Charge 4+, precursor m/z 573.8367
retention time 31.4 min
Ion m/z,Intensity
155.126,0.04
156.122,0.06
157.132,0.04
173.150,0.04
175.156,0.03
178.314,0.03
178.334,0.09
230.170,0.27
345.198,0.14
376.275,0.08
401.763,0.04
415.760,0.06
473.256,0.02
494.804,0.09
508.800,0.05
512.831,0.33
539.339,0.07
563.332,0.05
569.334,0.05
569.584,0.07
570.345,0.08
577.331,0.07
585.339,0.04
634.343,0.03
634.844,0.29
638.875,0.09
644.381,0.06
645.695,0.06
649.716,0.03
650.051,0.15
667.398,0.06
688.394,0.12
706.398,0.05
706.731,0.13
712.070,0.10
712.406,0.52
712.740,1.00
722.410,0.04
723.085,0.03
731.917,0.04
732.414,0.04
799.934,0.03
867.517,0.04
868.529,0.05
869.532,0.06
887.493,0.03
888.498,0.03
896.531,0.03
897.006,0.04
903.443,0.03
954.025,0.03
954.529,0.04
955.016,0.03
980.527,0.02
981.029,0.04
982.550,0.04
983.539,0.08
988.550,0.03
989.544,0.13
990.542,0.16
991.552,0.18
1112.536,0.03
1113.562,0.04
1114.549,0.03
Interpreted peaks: y1 376.275, y2 539.339, y3 667.398, y4^2 512.831, y5^2 570.345, y6^2 638.875, y7^2 731.917, y9^3 650.051, b1 345.198, b2 473.256, b3^2 415.760, b4^2 508.800, b5^2 577.331, b6^2 634.844, b8^3 585.339, precursor-H2O^4 569.334, precursor-NH3^4 569.584, tag ion 230.170, y7^2 M+1 732.414
Match: (+229.16)-DQK(+229.16)WHDK(+229.16)QYK(+229.16), 0.99
PTMs: a TMT 6/10/11-plex tag on the N-terminus, a TMT 6/10/11-plex tag on K3, a TMT 6/10/11-plex tag on K7 and a TMT 6/10/11-plex tag on K10 | Formula: C94[13C]16H170N22[15N]4O26 | Precursor mass error: -0.9 ppm | Bonds covered: 9 of 9 | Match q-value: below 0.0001 | Protein match: Small ribosomal subunit protein uS12 (RPS23, P62266) | Location: 19-28 | Protein's organism: Homo sapiens

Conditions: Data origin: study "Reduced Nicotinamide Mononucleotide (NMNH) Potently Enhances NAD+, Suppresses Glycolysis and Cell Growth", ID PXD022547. The sample originates from Homo sapiens. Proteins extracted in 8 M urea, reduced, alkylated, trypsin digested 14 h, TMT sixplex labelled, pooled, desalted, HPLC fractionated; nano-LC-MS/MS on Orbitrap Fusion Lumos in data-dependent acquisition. Sample conditions: material: cultured cells. The peptides result from digestion with trypsin. Recorded with HCD fragmentation (instrument: Orbitrap Fusion Lumos).